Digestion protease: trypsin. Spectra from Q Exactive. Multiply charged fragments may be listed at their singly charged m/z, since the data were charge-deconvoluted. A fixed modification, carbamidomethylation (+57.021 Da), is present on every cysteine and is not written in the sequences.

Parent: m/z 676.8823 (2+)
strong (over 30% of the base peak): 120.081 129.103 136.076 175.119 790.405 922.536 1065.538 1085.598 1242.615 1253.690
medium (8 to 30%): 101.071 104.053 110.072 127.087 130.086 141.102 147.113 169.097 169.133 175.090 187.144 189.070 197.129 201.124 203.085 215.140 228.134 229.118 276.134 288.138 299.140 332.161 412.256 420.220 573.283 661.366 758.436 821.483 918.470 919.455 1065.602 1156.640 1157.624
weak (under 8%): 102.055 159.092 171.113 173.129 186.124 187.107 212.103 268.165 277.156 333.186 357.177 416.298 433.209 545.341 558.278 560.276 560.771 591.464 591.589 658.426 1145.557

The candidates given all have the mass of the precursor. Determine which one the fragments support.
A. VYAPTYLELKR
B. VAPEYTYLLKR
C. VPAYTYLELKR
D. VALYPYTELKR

VPAYTYLELKR, choice C. The b and y ion matches total 7 for A, 7 for B, 11 for C and 5 for D.

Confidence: 0.99
Fragment annotation: 102.055 immonium E | 136.076 immonium Y | 169.133 a2+ | 175.119 y1+ | 197.129 b2+ | 268.165 b3+ | 332.161 int PAY | 416.298 y3+ | 433.209 int PAYT | 545.341 y4+ | 658.426 y5+ | 821.483 y6+ | 919.455 b8-H2O+ | 922.536 y7+ | 1085.598 y8+ | 1156.640 y9+ | 1253.690 y10+